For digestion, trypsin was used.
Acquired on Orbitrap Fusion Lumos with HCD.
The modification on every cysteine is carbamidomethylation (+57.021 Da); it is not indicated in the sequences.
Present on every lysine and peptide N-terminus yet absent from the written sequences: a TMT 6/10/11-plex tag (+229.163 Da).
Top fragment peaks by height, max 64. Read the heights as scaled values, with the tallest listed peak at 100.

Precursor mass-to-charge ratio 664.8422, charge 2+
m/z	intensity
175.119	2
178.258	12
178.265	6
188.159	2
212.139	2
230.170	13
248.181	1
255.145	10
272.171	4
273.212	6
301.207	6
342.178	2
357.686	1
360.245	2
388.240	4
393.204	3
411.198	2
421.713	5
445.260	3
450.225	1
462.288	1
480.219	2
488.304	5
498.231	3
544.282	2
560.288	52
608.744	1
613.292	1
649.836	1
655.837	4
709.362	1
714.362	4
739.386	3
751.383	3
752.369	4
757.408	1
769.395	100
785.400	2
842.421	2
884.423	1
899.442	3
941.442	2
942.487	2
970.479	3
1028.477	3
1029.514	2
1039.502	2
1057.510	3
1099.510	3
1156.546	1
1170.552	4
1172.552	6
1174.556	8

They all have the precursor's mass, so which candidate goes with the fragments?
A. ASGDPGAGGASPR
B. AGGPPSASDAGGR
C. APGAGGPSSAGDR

Pick A, ASGDPGAGGASPR. Ion matches (b and y): 17 for A, 3 for B and 3 for C.

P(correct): 0.99
Assignments: y1 (175.119), cleaved tag (230.170), y2-17 (255.145), y2 (272.171), a1 (273.212), b1 (301.207), y3-17 (342.178), a2 (360.245), b2 (388.240), internal PGAGGA (411.198), b3 (445.260), y6 (544.282), b4 (560.288), precursor-18^2+ (655.837), b6 (714.362), y9-18 (751.383), y9-17 (752.369), a7 (757.408), y9 (769.395), b7 (785.400), b8 (842.421), y10 (884.423), b9 (899.442), y11 (941.442), a10 (942.487), b10 (970.479), y12 (1028.477), a11 (1029.514), b11-18 (1039.502), b11 (1057.510)